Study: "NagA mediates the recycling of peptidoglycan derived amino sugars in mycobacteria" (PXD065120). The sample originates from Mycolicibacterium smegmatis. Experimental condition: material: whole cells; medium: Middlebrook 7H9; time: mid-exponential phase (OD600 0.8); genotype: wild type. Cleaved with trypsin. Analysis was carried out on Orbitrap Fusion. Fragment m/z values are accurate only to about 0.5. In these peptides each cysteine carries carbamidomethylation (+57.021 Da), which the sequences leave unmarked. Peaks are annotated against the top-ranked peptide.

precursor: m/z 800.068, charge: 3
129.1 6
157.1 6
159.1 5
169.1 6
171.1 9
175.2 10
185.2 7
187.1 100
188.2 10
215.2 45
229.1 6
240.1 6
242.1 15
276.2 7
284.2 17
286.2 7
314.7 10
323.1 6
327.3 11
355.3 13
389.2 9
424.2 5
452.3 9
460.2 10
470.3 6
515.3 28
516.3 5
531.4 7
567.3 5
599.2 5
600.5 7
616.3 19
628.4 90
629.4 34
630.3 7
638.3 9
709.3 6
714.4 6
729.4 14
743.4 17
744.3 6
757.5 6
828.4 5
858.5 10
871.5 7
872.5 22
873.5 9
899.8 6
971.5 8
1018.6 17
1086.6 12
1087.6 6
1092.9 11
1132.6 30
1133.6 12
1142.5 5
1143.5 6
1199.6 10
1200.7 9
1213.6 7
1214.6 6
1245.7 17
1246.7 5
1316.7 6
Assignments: {"y1 +R": 175.2, "y2 +T": 276.2, "y3 +I": 389.2, "y5 +AA": 531.4, "y6 +P": 628.4, "y6++": 314.7, "y7 +D": 743.4, "y8 +E": 872.5, "y9 +V": 971.5, "y10 +D": 1086.6, "y21++": 1092.9, "b2 +TL": 215.2, "b3 +A": 286.2, "b14++": 714.4, "b16++ +VE": 828.4, "y1-H2O": 157.1, "y13-H2O++": 729.4, "b5-H2O": 470.3, "a2": 187.1, "y4 or a5": 460.2, "y11 or b12": 1199.6, "y6 M+1": 629.4, "y7 M+1": 744.3, "y8 M+1": 873.5, "y10 M+1": 1087.6}
Plausible peptides:
  TLADSIGGHAFELDVEDPAAITR (very high)
Molecular formula: C104H164N28O37
Explained intensity: 56%
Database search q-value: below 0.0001
Precursor neutral mass: 2397.182 Da
Residues whose order the peaks leave open: T1-L2, D4-L13